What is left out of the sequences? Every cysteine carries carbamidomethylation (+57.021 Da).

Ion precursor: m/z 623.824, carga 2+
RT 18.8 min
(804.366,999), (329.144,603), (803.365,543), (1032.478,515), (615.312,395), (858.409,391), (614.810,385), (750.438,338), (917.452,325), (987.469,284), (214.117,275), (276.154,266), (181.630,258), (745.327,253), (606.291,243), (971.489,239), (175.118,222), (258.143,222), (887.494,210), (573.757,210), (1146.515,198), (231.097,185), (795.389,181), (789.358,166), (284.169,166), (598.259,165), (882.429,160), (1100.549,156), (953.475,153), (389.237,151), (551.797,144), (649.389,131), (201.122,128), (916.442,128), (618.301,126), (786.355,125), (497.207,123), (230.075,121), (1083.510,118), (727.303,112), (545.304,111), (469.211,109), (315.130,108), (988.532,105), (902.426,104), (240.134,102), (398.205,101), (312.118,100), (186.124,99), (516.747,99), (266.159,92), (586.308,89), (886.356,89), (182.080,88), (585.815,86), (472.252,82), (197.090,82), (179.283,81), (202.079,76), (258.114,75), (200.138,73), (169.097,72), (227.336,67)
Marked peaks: y2 +EK 276.154; y3 +L 389.237; y5 +FI 649.389; y6 +T 750.438; y7 +H 887.494; y8 +T 988.532; y9^2 +N 551.797; b5 497.207; b6 +T 598.259; b7 +F 745.327; b8 +I 858.409; b9 +L 971.489; b10 +E 1100.549; y2-H2O 258.143; y10-H2O^2 586.308; b7-H2O 727.303; b9-H2O 953.475; b10-NH3 1083.510; a5 469.211; precursor-H2O^2 614.810; precursor-NH3^2 615.312
Matches:
- GSNTHTFILEK: very strong, 99%
Organism: Saccharomyces cerevisiae

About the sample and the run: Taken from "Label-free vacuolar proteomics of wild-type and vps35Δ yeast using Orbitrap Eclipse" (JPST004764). The analysed material came from Saccharomyces cerevisiae. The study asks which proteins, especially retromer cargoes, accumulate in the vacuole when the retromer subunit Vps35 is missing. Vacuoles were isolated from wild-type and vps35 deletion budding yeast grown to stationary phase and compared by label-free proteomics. Sample conditions: strain: BY4741; material: isolated vacuoles; genotype: vps35 deletion; time: stationary phase. Cleavage enzyme: trypsin. The spectra come from Orbitrap Eclipse, and fragmentation was by HCD.